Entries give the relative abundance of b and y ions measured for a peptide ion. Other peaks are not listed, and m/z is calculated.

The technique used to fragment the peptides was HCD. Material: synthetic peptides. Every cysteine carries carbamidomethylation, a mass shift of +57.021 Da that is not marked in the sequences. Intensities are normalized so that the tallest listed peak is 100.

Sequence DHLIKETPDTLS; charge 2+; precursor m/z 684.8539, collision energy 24
106.050;2% = y1+, 219.134;11% = y2+, 253.093;46% = b2+, 320.182;3% = y3+,
366.177;31% = b3+, 467.753;2% = b8++, 479.261;17% = b4+, 525.267;6% = b9++,
532.261;20% = y5+, 575.791;58% = b10++, 607.356;1% = b5+, 627.340;12% = y11++,
632.333;100% = b11++, 633.309;4% = y6+, 736.399;5% = b6+, 762.352;1% = y7+,
837.446;18% = b7+, 890.447;11% = y8+, 1003.531;15% = y9+, 1049.526;6% = b9+,
1116.615;16% = y10+, 1150.574;10% = b10+

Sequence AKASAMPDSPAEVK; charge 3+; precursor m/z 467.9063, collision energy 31
147.113;25% = y1+, 200.139;14% = b2+, 246.181;31% = y2+, 271.176;3% = b3+,
272.160;32% = y5++, 315.676;7% = y6++, 358.208;18% = b4+, 373.190;2% = y7++,
375.224;10% = y3+, 421.716;90% = y8++, 429.246;67% = b5+, 446.261;17% = y4+,
543.314;68% = y5+, 560.286;64% = b6+, 630.346;82% = y6+, 745.373;63% = y7+,
772.366;16% = b8+, 842.425;100% = y8+

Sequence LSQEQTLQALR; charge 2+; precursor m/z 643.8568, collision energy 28
175.119;33% = y1+, 201.123;16% = b2+, 288.203;19% = y2+, 329.182;10% = b3+,
359.240;54% = y3+, 415.248;1% = y7++, 458.225;21% = b4+, 479.769;1% = y8++,
487.299;61% = y4+, 543.799;33% = y9++, 586.283;10% = b5+, 587.315;21% = y10++,
600.383;46% = y5+, 687.331;7% = b6+, 701.430;86% = y6+, 800.415;5% = b7+,
829.489;91% = y7+, 928.473;3% = b8+, 958.532;100% = y8+, 999.511;5% = b9+,
1086.590;21% = y9+, 1112.595;1% = b10+, 1173.622;16% = y10+

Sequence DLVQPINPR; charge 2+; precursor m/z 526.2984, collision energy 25
175.119;1% = y1+, 229.118;45% = b2+, 250.153;1% = y4++, 272.172;8% = y2+,
298.679;3% = y5++, 328.187;25% = b3+, 362.709;4% = y6++, 386.215;4% = y3+,
412.243;5% = y7++, 456.245;5% = b4+, 468.785;1% = y8++, 499.299;2% = y4+,
553.298;1% = b5+, 596.352;100% = y5+, 666.382;1% = b6+, 724.410;39% = y6+,
780.425;1% = b7+, 823.478;10% = y7+

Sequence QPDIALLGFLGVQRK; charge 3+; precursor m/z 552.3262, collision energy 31
147.113;3% = y1+, 294.185;7% = y5++, 303.214;3% = y2+, 350.727;19% = y6++,
424.261;9% = y7++, 431.272;13% = y3+, 452.772;30% = y8++, 509.314;43% = y9++,
530.341;12% = y4+, 565.856;34% = y10++, 587.362;100% = y5+, 601.374;82% = y11++,
638.351;2% = b6+, 657.916;7% = y12++, 700.446;42% = y6+, 715.430;21% = y13++,
754.933;1% = b14++, 763.956;1% = y14++, 808.456;3% = b8+, 847.515;10% = y7+,
904.536;45% = y8+, 1017.620;13% = y9+, 1201.742;1% = y11+

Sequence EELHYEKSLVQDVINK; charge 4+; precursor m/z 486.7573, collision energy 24
147.113;10% = y1+, 187.624;3% = y3++, 237.158;9% = y4++, 259.092;2% = b2+,
261.156;31% = y2+, 294.671;2% = y5++, 358.701;9% = y6++, 374.240;100% = y3+,
408.235;1% = y7++, 473.308;31% = y4+, 524.951;4% = y13+++, 562.646;12% = y14+++,
565.280;2% = b9++, 572.340;1% = y10++, 588.335;86% = y5+, 605.660;4% = y15+++,
614.814;21% = b10++, 636.862;2% = y11++, 716.394;17% = y6+, 736.357;10% = b12++

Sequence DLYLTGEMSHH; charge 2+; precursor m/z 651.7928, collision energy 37
156.077;100% = y1+, 229.118;17% = b2+, 293.136;4% = y2+, 380.168;6% = y3+,
392.182;8% = b3+, 511.208;4% = y4+, 697.272;8% = y6+, 798.320;14% = y7+

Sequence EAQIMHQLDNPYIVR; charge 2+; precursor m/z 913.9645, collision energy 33
175.119;37% = y1+, 201.087;3% = b2+, 274.187;21% = y2+, 329.146;89% = b3+,
387.271;10% = y3+, 442.230;34% = b4+, 476.239;2% = b8++, 559.304;2% = y9++,
573.270;12% = b5+, 590.774;3% = b10++, 627.833;55% = y10++, 647.388;42% = y5+,
693.353;20% = y11++, 710.329;24% = b6+, 749.895;16% = y12++, 761.430;96% = y6+,
813.925;8% = y13++, 838.388;19% = b7+, 849.443;11% = y14++, 876.457;45% = y7+,
951.472;8% = b8+, 989.541;70% = y8+, 1066.499;14% = b9+, 1117.600;90% = y9+,
1180.542;12% = b10+, 1254.659;100% = y10+, 1385.699;63% = y11+, 1440.658;3% = b12+,
1498.783;12% = y12+, 1553.742;3% = b13+, 1652.810;2% = b14+

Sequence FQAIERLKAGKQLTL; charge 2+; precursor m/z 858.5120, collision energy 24
276.134;8% = b2+, 346.234;2% = y3+, 347.171;6% = b3+, 474.292;7% = y4+,
589.298;3% = b5+, 602.387;2% = y5+, 621.870;14% = b11++, 659.409;16% = y6+,
685.899;27% = b12++, 720.948;6% = y13++, 730.446;14% = y7+, 742.441;100% = b13++,
745.399;4% = b6+, 792.965;94% = b14++, 986.578;22% = b8+, 1057.615;13% = b9+,
1127.726;4% = y10+, 1242.732;19% = b11+, 1256.769;3% = y11+, 1440.890;5% = y13+

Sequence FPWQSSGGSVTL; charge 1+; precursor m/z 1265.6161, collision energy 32
245.128;57% = b2+, 431.208;65% = b3+, 559.266;100% = b4+, 620.325;7% = y7+,
646.298;32% = b5+, 733.330;12% = b6+, 790.352;14% = b7+, 835.416;11% = y9+,
847.373;17% = b8+, 934.405;30% = b9+, 1033.474;24% = b10+, 1118.548;9% = y11+

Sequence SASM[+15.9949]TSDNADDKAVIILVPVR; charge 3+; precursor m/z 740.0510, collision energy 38
159.076;40% = b2+, 175.119;41% = y1+, 246.108;17% = b3+, 371.240;83% = y3+,
393.144;5% = b4+, 470.309;55% = y4+, 554.384;3% = y10++, 583.393;86% = y5+,
655.762;2% = b13++, 696.477;100% = y6+, 704.930;2% = y13++, 761.951;3% = y14++,
809.561;96% = y7+, 819.465;3% = y15++, 862.981;8% = y16++, 908.629;45% = y8+,
913.505;8% = y17++, 979.666;46% = y9+, 1107.761;8% = y10+, 1222.788;8% = y11+,
1337.815;8% = y12+, 1408.852;4% = y13+

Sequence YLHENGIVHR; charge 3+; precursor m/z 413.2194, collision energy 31
156.593;9% = y2++, 175.119;40% = y1+, 206.127;12% = y3++, 262.669;1% = y4++,
312.178;49% = y2+, 411.246;100% = y3+, 414.206;10% = b7++, 414.214;10% = b3+,
463.740;2% = b8++, 481.252;31% = y8++, 524.330;4% = y4+, 537.794;5% = y9++,
543.256;4% = b4+, 581.352;6% = y5+, 695.395;19% = y6+, 714.321;37% = b6+,
824.437;22% = y7+, 827.405;4% = b7+